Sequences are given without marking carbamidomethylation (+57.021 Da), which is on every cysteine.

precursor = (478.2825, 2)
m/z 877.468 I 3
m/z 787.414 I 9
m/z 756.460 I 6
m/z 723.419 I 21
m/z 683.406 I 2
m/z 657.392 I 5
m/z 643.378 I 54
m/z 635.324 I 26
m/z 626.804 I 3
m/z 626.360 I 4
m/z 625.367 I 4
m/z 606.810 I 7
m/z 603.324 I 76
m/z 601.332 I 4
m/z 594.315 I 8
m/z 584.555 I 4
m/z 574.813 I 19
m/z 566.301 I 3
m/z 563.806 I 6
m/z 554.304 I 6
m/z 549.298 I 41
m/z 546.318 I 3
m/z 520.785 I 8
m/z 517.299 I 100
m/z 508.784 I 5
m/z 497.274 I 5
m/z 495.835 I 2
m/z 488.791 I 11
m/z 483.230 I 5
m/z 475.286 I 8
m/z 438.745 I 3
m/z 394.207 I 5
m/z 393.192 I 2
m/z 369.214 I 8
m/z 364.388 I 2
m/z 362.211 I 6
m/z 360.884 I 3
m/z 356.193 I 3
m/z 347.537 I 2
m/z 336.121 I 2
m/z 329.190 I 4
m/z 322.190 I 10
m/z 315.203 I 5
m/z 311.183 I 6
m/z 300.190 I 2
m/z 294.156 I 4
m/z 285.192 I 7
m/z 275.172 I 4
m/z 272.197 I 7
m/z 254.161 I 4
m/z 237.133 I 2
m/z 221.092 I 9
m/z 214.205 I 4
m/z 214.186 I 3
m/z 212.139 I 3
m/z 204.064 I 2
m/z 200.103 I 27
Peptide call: GAAIPAK(lac)GAK
Chance of being right: 85%
Close rivals: none
Chemical formula: C42H74N12O13
Share of listed intensity explained: 19%
Backbone bonds with an ion: 5 of 9
Protein match: Nucleolin (NCL, P19338)
Measured neutral mass: 954.550 Da
Stretches of unproven order: G1-A3, G8-K10
Matched peaks: 200.103 b3 | 275.172 y3 | 322.190 y6++ | 475.286 y4 | 546.318 y5 | 626.360 y6-NH3 | 643.378 y6 | 756.460 y7

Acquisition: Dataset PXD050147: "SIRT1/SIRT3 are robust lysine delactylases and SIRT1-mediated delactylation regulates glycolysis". The material is from Homo sapiens. Experimental condition: strain: HepG2; material: cells; health: hepatoblastoma; genotype: SIRT1 knockout; extract: lysine lactylation peptide enrichment (pan anti-Kla). The digesting enzyme was trypsin. Fragmentation by HCD; spectra measured on Q Exactive HF.